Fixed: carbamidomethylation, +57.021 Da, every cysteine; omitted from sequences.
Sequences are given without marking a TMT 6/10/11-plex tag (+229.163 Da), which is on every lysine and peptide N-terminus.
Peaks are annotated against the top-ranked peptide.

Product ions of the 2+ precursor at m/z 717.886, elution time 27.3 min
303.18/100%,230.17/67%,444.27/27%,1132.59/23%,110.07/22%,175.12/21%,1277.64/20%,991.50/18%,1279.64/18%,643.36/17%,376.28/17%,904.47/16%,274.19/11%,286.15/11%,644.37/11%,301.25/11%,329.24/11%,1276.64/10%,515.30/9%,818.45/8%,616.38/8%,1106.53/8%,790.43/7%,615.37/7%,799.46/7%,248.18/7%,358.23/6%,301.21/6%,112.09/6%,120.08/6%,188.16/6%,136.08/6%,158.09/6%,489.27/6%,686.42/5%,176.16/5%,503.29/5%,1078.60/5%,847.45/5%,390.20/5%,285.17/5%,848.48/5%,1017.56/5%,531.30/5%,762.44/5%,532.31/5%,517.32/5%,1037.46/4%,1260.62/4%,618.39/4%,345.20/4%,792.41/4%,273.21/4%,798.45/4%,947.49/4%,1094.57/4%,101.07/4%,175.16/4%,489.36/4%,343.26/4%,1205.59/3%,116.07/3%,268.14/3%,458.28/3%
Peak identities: y1 (175.12), y2 (303.18), y7 (792.41), y9 (991.50), y10 (1106.53), b1 (329.24), b2 (444.27), b3 (515.30), b4 (643.36), b5 (790.43), b6 (847.45), b7 (904.47), b8 (1017.56), b9 (1132.59), y1-NH3 (158.09), y2-H2O (285.17), y2-NH3 (286.15), a1 (301.25), a4 (615.37), a5 (762.44), imm. Q (101.07), imm. R-NH3 (112.09), imm. F (120.08), intact tag (230.17)
Suggested sequence: VDAQFGGIDQR
How sure: very likely, 90%
Molecular formula: C59[13C]4H100N17[15N]O20; Monoisotopic mass: 1433.7466 Da; Share of listed intensity explained: 59%; Bond coverage: 10 of 10; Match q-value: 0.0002; Protein match: Tyrosine--tRNA ligase, cytoplasmic (YARS1, P54577); Taxon: Homo sapiens; Precursor neutral mass: 1433.757 Da; Stretches of unproven order: none

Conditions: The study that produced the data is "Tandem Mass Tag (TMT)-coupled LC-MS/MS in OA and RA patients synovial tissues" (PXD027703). Species sampled: Homo sapiens. Conditions of this sample: run type: fraction series; material: synovial tissue; mixed groups: rheumatoid arthritis pools and osteoarthritis pools; extract: high pH reversed-phase peptide fraction. Proteins were digested with trypsin. Mass spectrometer: Q Exactive. Fragmentation method: HCD.